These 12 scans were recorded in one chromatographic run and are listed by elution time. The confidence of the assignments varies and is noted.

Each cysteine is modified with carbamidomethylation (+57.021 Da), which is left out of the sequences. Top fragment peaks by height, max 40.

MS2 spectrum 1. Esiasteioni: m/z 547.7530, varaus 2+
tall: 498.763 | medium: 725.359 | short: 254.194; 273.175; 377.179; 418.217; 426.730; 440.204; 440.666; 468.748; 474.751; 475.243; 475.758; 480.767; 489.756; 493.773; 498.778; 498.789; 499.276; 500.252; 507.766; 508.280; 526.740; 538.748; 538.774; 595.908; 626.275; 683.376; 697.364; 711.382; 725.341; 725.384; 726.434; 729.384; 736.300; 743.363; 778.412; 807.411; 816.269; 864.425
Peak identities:
  498.763 precursor-98^2
  538.748 precursor-18^2
  711.382 y7-18
  725.359 b7-98
  729.384 y7
  736.300 b6
Ranked matches:
#1 (+42.01)-S(+79.97)RPSSVSPR (55%)
#2 (+42.01)-SRPSSVS(+79.97)PR (15%)
#3 (+42.01)-SRPS(+79.97)SVSPR (10%)
#4 (+42.01)-SRPSS(+79.97)VSPR (10%)
Positional isomers that this scan does not fully resolve.
Neutral mass: 1093.491 Da

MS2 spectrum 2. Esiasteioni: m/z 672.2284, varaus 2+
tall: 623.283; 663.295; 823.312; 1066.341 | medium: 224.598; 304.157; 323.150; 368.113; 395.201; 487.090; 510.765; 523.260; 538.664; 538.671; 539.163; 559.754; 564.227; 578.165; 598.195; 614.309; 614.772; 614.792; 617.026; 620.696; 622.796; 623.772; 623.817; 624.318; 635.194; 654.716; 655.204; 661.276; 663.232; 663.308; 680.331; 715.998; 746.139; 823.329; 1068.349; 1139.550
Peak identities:
  395.201 y3
  523.260 y4
  578.165 b4
  823.312 y6
  1066.341 y7
Ranked matches:
#1 NYY(+79.97)GY(+79.97)QGYR (99%)
Chemical formula: C55H72N14O22P2
Error: +0.1 ppm
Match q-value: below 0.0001
Neutral mass: 1342.442 Da
Order not fixed by the main ion series: N1-Y2, G7-R9

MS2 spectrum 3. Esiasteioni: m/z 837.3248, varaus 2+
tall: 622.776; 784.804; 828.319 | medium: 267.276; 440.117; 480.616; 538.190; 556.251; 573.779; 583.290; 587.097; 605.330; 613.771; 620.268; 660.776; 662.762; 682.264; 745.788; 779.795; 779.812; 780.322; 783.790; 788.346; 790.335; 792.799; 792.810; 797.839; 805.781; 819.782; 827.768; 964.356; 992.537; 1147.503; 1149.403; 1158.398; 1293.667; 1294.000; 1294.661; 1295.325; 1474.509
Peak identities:
  613.771 y9-18^2
  622.776 y9^2
  682.264 y4
  779.812 y11^2
  788.346 precursor-98^2
  828.319 precursor-18^2
  1147.503 y8
Ranked matches:
#1 DY(+79.97)APPPRDY(+79.97)TYR (50%)
#2 DY(+79.97)APPPRDYTY(+79.97)R (25%)
#3 DYAPPPRDY(+79.97)T(+79.97)YR (5%)
Positional isomers that this scan does not fully resolve.
Neutral mass: 1672.635 Da

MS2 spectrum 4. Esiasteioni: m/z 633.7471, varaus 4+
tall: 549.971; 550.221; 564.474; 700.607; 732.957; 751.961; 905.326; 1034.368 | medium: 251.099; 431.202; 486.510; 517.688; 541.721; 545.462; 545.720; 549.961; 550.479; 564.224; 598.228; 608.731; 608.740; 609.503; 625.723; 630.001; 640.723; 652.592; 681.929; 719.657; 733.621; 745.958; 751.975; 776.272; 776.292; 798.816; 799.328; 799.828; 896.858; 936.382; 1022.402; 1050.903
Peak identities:
  251.099 a2
  431.202 y8^2
  549.971 y20^4
  550.221 y20^4 13C
  564.224 y21^4
  598.228 y16^3
  652.592 y17^3
  700.607 y19^3
  732.957 y20^3
  751.961 y21^3
  896.858 y16^2
Ranked matches:
#1 DYGPGSYGGMDRDY(+79.97)GHGSYGGQR (35%)
#2 DYGPGSY(+79.97)GGMDRDYGHGSYGGQR (25%)
#3 DYGPGSYGGMDRDYGHGSY(+79.97)GGQR (20%)
#4 DY(+79.97)GPGSYGGMDRDYGHGSYGGQR (10%)
Positional isomers that this scan does not fully resolve.
Neutral mass: 2530.959 Da

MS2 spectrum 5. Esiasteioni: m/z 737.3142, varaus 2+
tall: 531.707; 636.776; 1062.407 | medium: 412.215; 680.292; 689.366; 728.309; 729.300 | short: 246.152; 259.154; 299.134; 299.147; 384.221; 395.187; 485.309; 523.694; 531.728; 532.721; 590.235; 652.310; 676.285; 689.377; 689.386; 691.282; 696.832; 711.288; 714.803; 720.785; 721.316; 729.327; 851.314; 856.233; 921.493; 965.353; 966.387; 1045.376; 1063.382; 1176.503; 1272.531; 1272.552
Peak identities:
  299.134 b3
  384.221 a4
  395.187 b4-17
  412.215 b4
  531.707 y8^2
  590.235 y4
  636.776 y10^2
  680.292 y11^2
  691.282 y5
  728.309 precursor-18^2
  851.314 y6
  965.353 y7
  1045.376 y8-17
  1062.407 y8
  1272.552 y10
Ranked matches:
#1 NSPLPNCTY(+79.97)ATR (99%)
Chemical formula: C58H93N18O23PS
Error: +1.3 ppm
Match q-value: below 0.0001
Neutral mass: 1472.614 Da
Order not fixed by the main ion series: Y9-R12

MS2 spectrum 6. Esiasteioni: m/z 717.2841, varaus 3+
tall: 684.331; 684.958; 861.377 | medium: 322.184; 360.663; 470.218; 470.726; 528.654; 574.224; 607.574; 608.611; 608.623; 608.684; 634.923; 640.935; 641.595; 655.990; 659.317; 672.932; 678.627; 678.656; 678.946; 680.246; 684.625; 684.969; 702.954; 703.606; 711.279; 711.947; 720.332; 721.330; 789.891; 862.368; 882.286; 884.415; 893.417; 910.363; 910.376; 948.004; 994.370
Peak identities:
  360.663 y6^2
  680.246 b12^2
  684.625 precursor-98^3
  684.958 precursor-98^3 13C
  711.279 precursor-18^3
  720.332 y6
  861.377 y16-98^2
  910.363 y16^2
Ranked matches:
#1 DNTPSGKS(+79.97)DDDFADFHSSK (30%)
#2 DNTPS(+79.97)GKSDDDFADFHSSK (25%)
Positional isomers that this scan does not fully resolve.
Neutral mass: 2148.830 Da

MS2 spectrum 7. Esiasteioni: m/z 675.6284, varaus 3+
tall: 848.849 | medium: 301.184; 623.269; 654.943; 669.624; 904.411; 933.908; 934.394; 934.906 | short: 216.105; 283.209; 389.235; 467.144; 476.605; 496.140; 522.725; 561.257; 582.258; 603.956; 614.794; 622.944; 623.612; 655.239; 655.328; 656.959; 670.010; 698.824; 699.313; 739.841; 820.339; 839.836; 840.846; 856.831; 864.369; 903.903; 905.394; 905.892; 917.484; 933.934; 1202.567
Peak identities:
  561.257 y5
  669.624 precursor-18^3
  698.824 y14^2
  820.339 y15^2
  839.836 y16-18^2
  848.849 y16^2
  864.369 y8
  905.394 y17^2
  905.892 y17^2 13C
  933.908 y18^2
  1202.567 y12
Ranked matches:
#1 GTGLGY(+79.97)GHPGLASSEEAEGR (90%)
Chemical formula: C81H126N25O34P
Error: -0.1 ppm
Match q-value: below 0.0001
Neutral mass: 2023.863 Da
Order not fixed by the main ion series: G1-T2, G7-H8, P9-A12, S13-E15, E16-R20

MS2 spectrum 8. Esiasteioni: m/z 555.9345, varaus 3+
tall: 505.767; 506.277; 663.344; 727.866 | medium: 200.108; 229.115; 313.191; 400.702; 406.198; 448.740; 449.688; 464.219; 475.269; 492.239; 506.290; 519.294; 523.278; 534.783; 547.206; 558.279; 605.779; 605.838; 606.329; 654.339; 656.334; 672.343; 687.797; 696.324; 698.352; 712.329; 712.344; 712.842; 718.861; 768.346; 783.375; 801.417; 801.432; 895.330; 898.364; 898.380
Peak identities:
  400.702 y7-98^2
  449.688 y7^2
  505.767 y9-98^2
  519.294 y4
  523.278 precursor-98^3
  558.279 b5
  605.838 y11-98^2
  663.344 y12-98^2
  712.329 y12^2
  727.866 y13-98^2
  768.346 y13-17^2
  898.380 y7
Ranked matches:
#1 IEDVTPIPS(+79.97)DSTRR (60%)
#2 IEDVTPIPSDS(+79.97)TRR (20%)
#3 IEDVTPIPSDST(+79.97)RR (10%)
Positional isomers that this scan does not fully resolve.
Neutral mass: 1664.782 Da

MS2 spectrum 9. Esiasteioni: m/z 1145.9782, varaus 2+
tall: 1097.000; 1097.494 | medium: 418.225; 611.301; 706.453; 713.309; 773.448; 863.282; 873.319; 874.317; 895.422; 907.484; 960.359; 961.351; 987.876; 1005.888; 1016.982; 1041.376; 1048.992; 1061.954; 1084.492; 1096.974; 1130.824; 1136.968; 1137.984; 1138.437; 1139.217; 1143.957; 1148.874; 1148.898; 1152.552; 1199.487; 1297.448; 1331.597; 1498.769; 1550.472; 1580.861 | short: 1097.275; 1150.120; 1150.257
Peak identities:
  873.319 b8
  874.317 b8 13C
  907.484 y9
  960.359 b9
  1097.000 precursor-98^2
  1097.494 precursor-98^2 13C
  1136.968 precursor-18^2
  1199.487 b12-98
  1297.448 b12
  1331.597 y13
Ranked matches:
#1 KGSSSS(+79.97)VCSVAS(+79.97)SSDISLGSTK (10%)
#2 KGSS(+79.97)SSVCSVAS(+79.97)SSDISLGSTK (10%)
#3 KGSSS(+79.97)SVCSVAS(+79.97)SSDISLGSTK (10%)
#4 KGS(+79.97)SSSVCSVAS(+79.97)SSDISLGSTK (5%)
Positional isomers that this scan does not fully resolve.
Neutral mass: 2289.942 Da

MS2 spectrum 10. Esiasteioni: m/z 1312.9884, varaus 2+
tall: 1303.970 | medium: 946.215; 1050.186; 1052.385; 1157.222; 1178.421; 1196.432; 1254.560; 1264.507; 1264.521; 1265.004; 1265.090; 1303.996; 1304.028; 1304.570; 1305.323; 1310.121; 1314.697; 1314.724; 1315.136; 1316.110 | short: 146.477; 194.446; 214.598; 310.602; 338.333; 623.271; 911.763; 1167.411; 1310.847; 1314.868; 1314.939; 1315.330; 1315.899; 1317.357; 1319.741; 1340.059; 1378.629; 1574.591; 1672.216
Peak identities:
  623.271 y5
  1052.385 y8
  1167.411 y9
  1303.996 precursor-18^2
Ranked matches:
#1 ENVEY(+79.97)IEREESDGEY(+79.97)DEFGR (40%)
#2 ENVEYIEREES(+79.97)DGEY(+79.97)DEFGR (20%)
Positional isomers that this scan does not fully resolve.
Neutral mass: 2623.962 Da

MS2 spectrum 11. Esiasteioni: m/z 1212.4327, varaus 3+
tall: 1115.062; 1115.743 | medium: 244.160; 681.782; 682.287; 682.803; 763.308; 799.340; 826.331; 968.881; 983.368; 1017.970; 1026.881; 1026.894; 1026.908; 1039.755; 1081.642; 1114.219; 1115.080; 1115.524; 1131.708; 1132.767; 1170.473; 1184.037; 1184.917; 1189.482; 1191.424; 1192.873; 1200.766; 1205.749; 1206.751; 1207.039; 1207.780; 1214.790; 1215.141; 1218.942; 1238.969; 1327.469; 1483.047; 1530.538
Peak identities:
  681.782 y12^2
  682.287 y12^2 13C
  763.308 y13^2
  968.881 y16^2
  983.368 b8
  1115.062 y28^3
  1206.751 precursor-17^3
  1218.942 y20^2
  1530.538 y25^2
Ranked matches:
#1 (+42.01)-SYPADDYESEAAY(+79.97)DPY(+79.97)AYPSDYDMHTGDPK (35%)
#2 (+42.01)-SYPADDYESEAAY(+79.97)DPYAY(+79.97)PSDYDMHTGDPK (15%)
Positional isomers that this scan does not fully resolve.
Neutral mass: 3634.276 Da

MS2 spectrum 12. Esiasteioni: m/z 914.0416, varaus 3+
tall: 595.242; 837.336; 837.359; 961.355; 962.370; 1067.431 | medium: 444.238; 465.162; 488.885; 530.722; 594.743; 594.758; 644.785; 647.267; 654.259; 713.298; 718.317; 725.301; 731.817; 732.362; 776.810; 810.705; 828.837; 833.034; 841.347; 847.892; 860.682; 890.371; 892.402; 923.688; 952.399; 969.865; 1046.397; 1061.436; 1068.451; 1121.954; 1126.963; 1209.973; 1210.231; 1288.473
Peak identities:
  465.162 YGED internal
  530.722 y9^2
  594.743 y10^2
  595.242 y10^2 13C
  718.317 y7
  828.837 y14-17^2
  837.336 y14^2
  961.355 y8
  1067.431 b9
Ranked matches:
#1 CTVEYGEDLPECVQVY(+79.97)SMGGPNR (60%)
Neutral mass: 2739.103 Da

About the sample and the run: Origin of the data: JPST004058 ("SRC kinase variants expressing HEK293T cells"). The sample originates from Homo sapiens. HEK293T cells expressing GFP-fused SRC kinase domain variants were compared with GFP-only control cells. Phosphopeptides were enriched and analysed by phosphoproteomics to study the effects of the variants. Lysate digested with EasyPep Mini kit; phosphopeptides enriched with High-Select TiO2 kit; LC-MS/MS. Conditions of this sample: strain: HEK293T; material: cell lysate; extract: TiO2 phosphopeptide enrichment. The digestion used trypsin.